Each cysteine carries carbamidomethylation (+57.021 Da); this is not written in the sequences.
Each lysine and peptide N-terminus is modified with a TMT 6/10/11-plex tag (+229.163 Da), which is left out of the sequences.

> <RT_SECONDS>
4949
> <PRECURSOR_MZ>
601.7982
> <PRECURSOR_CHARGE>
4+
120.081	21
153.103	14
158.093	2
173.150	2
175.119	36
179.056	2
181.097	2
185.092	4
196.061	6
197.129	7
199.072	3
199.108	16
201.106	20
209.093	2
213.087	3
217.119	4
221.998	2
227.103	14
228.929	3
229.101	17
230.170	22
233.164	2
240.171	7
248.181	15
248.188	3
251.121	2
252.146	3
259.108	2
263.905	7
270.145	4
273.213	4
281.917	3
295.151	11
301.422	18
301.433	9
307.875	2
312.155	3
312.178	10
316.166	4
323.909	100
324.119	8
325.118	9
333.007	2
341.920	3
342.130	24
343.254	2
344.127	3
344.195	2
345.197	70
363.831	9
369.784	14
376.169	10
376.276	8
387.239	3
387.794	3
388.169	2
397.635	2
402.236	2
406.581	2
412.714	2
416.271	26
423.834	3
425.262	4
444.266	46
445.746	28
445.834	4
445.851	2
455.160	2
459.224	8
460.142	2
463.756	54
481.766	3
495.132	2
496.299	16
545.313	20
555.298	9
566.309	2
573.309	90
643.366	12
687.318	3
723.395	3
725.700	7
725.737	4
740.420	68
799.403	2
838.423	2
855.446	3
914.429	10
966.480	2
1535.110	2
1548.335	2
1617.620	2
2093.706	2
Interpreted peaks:
- 120.081: F immonium
- 158.093: y(1)-NH3
- 175.119: y(1)
- 185.092: DP-CO internal
- 199.108: EP-CO internal
- 201.106: PM-CO internal
- 209.093: EP-H2O internal
- 213.087: DP internal
- 227.103: EP internal
- 229.101: PM internal
- 230.170: tag ion
- 295.151: y(2)-NH3
- 312.178: y(2)
- 316.166: PFA internal
- 324.119: PED-H2O internal
- 342.130: PED internal
- 344.127: DPM internal
- 345.197: b(1)
- 376.169: PMF internal
- 416.271: a(2)
- 425.262: y(3)
- 444.266: b(2)
- 496.299: y(4)
- 545.313: a(3)
- 555.298: b(3)-H2O
- 566.309: PFAIH internal
- 573.309: b(3)
- 643.366: y(5)
- 723.395: y(6)-NH3
- 740.420: y(6)
- 799.403: b(5)
- 838.423: y(7)-NH3
- 855.446: y(7)
- 914.429: b(6)
Possible identities: {"DVEPEDPMFLM(ox)DPFAIHR": "55%", "DVEPEDPM(ox)FLMDPFAIHR": "30%"}
Localization is not certain.
Source protein: Myeloid leukemia factor 2 (Mlf2, Q99KX1)
Protein positions: 7-24
Taxon: Mus musculus
Precursor neutral mass: 2403.164 Da

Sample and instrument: Sample: Mus musculus. Peptides were generated by digestion with trypsin. Fragmentation: HCD; instrument: Q Exactive HF.